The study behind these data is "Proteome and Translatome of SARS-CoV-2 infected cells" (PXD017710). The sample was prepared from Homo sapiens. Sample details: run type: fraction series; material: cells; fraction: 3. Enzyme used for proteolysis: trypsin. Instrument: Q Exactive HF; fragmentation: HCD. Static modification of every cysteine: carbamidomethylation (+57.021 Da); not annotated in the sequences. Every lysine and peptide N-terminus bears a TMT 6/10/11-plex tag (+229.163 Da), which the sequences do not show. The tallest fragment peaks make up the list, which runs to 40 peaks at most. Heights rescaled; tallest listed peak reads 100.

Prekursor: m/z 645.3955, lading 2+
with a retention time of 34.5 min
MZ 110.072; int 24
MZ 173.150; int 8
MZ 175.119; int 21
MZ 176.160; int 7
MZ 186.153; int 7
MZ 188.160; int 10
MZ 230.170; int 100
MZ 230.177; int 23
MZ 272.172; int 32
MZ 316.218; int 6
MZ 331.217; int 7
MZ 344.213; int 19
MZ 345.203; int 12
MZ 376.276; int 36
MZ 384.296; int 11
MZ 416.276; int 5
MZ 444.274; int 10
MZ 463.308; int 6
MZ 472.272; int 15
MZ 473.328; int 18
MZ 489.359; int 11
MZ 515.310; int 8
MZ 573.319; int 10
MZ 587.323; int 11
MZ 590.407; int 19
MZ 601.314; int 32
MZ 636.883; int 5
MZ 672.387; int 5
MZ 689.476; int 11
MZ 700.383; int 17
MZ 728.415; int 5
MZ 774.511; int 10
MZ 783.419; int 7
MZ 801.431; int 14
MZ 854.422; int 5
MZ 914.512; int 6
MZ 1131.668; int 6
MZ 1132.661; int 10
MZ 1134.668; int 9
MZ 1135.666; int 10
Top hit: NQEVTIK
Probability: 99%
Calculated monoisotopic mass: 1288.7756 Da
Matched intensity: 55%
Backbone bonds with an ion: 6 of 6
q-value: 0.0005
From protein: Homeobox protein cut-like 1 (CUX1, P39880)
Position in protein: 134-140
Species: Homo sapiens
Measured neutral mass: 1288.776 Da
Order taken from the database: none
Ion assignments:
| m/z | ion |
|---|---|
| 230.17 | intact tag |
| 316.22 | a1 |
| 344.21 | b1 |
| 376.28 | y1 |
| 444.27 | a2 |
| 472.27 | b2 |
| 489.36 | y2 |
| 573.32 | a3 |
| 590.41 | y3 |
| 601.31 | b3 |
| 636.88 | precursor-NH3++ |
| 672.39 | a4 |
| 689.48 | y4 |
| 700.38 | b4 |
| 783.42 | b5-H2O |
| 801.43 | b5 |
| 914.51 | b6 |